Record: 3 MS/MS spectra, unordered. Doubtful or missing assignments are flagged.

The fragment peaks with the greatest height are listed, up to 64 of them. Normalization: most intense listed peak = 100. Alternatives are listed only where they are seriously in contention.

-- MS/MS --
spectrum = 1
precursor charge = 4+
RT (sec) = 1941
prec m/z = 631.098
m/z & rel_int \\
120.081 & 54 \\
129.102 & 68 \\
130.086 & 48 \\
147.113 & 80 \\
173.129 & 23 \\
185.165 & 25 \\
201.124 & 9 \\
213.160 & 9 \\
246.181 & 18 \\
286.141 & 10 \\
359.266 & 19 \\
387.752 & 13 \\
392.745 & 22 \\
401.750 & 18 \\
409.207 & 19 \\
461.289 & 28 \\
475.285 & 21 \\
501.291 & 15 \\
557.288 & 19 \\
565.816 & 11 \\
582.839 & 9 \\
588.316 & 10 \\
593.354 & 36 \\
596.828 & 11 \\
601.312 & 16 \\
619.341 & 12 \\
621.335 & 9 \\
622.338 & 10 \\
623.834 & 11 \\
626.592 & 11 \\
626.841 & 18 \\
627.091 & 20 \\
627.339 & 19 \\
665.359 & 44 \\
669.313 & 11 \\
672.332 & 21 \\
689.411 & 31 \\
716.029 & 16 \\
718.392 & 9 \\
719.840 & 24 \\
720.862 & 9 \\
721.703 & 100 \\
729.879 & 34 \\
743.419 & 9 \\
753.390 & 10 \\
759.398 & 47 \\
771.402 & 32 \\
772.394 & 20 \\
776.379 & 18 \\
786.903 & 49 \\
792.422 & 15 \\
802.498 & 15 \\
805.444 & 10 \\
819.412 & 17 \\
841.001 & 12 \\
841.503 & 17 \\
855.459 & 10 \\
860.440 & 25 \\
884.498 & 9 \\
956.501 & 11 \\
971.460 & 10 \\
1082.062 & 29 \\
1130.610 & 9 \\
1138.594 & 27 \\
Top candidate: SIRFGKLFNEAQESLNRGDLVK (99%)
Modified residues: none; Calculated monoisotopic mass: 2520.3449 Da; Share of listed intensity explained: 69%; Backbone bonds with an ion: 11 of 21; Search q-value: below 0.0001
Matched peaks: 120.081 -> imm(F); 129.102 -> y1-H2O; 130.086 -> y1-NH3; 147.113 -> y1; 173.129 -> a2; 185.165 -> internal-LV-CO; 201.124 -> b2; 213.160 -> internal-LV; 246.181 -> y2; 286.141 -> internal-GDL; 359.266 -> y3; 392.745 -> b7-H2O(2+); 401.750 -> b7(2+); 475.285 -> b8(2+); 501.291 -> y9(2+); 565.816 -> y10(2+); 588.316 -> b10-NH3(2+); 596.828 -> b10(2+); 621.335 -> y11-NH3(2+); 623.834 -> b11-NH3(2+); 626.592 -> parent-H2O(4+); 626.841 -> parent-NH3(4+); 627.091 -> parent-NH3(4+)+i; 627.339 -> parent-NH3(4+)+2i; 665.359 -> y12(2+); 689.411 -> b6; 721.703 -> b19(3+); 729.879 -> y13(2+); 759.398 -> b20(3+); 786.903 -> y14(2+); 792.422 -> b21(3+); 802.498 -> b7; 860.440 -> y15(2+); 1082.062 -> b19(2+); 1130.610 -> y10; 1138.594 -> b20(2+)

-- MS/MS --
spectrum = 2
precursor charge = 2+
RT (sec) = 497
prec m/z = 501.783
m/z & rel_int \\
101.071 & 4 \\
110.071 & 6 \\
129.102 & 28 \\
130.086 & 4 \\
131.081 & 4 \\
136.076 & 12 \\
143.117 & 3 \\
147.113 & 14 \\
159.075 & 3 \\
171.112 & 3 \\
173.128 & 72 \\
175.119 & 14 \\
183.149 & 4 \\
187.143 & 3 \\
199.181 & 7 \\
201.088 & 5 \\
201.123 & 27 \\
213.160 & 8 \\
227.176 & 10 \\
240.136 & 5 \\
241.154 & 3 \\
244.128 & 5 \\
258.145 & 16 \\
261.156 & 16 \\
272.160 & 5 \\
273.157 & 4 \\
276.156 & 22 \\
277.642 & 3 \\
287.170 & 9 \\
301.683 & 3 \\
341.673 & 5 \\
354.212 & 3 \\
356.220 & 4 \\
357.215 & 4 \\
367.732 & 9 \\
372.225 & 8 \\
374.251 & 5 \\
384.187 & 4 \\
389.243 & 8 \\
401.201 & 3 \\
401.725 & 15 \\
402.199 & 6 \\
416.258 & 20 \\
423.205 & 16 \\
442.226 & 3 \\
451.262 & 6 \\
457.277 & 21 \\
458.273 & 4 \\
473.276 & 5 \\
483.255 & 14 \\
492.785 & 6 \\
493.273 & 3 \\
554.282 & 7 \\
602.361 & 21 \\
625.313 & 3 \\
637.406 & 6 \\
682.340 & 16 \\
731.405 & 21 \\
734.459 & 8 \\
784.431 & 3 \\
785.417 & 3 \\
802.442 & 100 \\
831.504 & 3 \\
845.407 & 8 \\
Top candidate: TVAEVEAKR (99%)
Modified residues: none; Calculated monoisotopic mass: 1001.5506 Da; Share of listed intensity explained: 47%; Backbone bonds with an ion: 6 of 8; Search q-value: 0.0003
Matched peaks: 143.117 -> internal-VA-CO; 171.112 -> internal-VA; 173.128 -> a2; 175.119 -> y1; 201.088 -> internal-AE; 201.123 -> b2; 272.160 -> b3; 301.683 -> y5(2+); 374.251 -> y3; 401.201 -> b4; 401.725 -> y7(2+); 451.262 -> y8(2+); 493.273 -> parent-NH3(2+); 602.361 -> y5; 682.340 -> b7-H2O; 731.405 -> y6; 784.431 -> y7-H2O; 785.417 -> y7-NH3; 802.442 -> y7

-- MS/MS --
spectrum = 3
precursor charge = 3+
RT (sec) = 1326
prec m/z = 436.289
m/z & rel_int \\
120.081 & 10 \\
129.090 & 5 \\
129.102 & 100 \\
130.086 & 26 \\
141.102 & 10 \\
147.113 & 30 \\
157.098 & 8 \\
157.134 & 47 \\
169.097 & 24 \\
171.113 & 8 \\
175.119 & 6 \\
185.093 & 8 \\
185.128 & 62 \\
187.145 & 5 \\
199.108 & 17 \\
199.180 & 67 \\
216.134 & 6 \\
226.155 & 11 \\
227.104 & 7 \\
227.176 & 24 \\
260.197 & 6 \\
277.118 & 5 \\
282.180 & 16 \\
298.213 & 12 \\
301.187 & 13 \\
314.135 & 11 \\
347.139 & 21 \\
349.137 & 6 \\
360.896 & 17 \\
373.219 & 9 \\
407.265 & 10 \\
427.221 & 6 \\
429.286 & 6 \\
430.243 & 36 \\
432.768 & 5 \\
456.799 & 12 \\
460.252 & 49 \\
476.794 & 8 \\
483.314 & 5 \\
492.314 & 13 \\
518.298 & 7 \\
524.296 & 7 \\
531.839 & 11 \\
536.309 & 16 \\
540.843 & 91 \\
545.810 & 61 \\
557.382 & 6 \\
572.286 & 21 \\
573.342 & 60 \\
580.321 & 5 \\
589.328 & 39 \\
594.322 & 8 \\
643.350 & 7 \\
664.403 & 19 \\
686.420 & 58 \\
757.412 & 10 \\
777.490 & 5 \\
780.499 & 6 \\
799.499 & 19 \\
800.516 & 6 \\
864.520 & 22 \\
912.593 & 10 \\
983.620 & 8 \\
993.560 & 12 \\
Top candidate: LLPALLEKKPGK (75%) / ILPALLEKKPGK (20%)
Matched peaks, assuming the first: 129.102 -> y1-H2O; 130.086 -> y1-NH3; 147.113 -> y1; 199.180 -> a2; 227.176 -> b2; 282.180 -> internal-LPA; 298.213 -> internal-ALL; 301.187 -> y3; 360.896 -> y10(3+); 429.286 -> y4; 456.799 -> y8(2+); 483.314 -> y9-H2O(2+); 492.314 -> y9(2+); 531.839 -> y10-H2O(2+); 540.843 -> y10(2+); 557.382 -> y5; 686.420 -> y6; 799.499 -> y7; 912.593 -> y8; 983.620 -> y9
Probably mixed in: KSPESLKEFLK [z=3] - 216.134 -> b2; 260.197 -> y2; 407.265 -> y3; 536.309 -> y4; 664.403 -> y5; 777.490 -> y6; 864.520 -> y7; 993.560 -> y8

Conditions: organism=Akkermansia muciniphila ATCC BAA-835. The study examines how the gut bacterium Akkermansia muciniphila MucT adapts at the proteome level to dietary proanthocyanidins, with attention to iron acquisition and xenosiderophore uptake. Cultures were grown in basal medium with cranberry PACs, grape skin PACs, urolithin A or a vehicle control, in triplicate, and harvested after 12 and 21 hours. Recorded for this sample: strain: MucT (ATCC BAA-835); material: cells; medium: basal medium; treatment: vehicle control; time: 12 h. For digestion, trypsin was used. How were the spectra acquired? On Orbitrap Exploris 480, using HCD.